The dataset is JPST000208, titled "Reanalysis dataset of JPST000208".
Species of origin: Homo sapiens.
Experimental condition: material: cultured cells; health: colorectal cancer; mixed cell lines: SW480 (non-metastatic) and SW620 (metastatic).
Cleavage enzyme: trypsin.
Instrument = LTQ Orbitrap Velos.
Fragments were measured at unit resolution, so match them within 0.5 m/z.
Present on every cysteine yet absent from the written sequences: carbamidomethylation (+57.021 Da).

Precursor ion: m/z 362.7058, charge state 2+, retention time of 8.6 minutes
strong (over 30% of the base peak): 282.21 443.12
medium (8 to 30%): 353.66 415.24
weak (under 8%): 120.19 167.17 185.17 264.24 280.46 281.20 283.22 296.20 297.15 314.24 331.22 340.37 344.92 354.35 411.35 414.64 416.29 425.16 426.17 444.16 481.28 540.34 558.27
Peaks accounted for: 443.12 [y4+]; 185.17 [b2+ +[+42.0106]-AA]; 282.21 [b3+ +P]; 481.28 [b5+ +AQ]; 167.17 [b2-H2O+]; 264.24 [b3-H2O+]; 353.66 [precursor-H2O++]; 444.16 [y4+ 13C]
Top hit: [+42.0106]-AAPAQPK, moderate, 80%